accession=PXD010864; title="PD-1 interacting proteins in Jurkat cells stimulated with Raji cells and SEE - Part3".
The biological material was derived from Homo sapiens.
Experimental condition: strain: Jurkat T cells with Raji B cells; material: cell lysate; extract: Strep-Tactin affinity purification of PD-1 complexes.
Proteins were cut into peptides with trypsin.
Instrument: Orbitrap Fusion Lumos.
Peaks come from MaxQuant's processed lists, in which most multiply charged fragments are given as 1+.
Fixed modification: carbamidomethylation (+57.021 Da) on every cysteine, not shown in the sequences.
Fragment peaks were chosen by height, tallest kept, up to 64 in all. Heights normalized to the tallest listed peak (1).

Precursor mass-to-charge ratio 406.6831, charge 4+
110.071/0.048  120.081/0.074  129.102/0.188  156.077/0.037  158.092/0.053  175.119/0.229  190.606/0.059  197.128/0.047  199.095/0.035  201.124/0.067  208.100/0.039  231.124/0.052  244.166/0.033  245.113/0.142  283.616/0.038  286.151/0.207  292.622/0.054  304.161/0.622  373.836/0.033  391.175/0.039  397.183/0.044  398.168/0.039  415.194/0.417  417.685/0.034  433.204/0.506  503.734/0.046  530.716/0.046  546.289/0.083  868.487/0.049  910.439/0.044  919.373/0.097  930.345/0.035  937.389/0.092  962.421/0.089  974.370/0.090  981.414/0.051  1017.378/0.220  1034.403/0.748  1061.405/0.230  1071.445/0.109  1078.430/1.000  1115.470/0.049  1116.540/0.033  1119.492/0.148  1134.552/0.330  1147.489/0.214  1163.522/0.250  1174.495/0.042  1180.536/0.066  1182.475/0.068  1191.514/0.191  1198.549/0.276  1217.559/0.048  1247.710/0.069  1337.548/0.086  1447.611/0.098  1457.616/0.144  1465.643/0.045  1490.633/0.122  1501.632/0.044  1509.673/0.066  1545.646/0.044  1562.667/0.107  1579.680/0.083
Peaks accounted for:
y1	175.119
y2	304.161
y3	433.204
y4	546.289
y9	1115.470
y12	1509.673
b3^2	190.606
b9	1078.430
b10	1191.514
y1-17	158.092
y2-18	286.151
y3-18	415.194
y3-18^2	208.100
b9-17	1061.405
b9-18^2	530.716
b10-17	1174.495
a10	1163.522
immonium H	110.071
Sequence: NKHEAMITDLEER plus a calcium ion in place of two protons (+37.947 Da), site not determined
ID confidence: fairly confident
From protein: Myosin-9 (MYH9, P35579) | Location: 1023-1035 | Species: Homo sapiens | Measured neutral mass: 1622.703 Da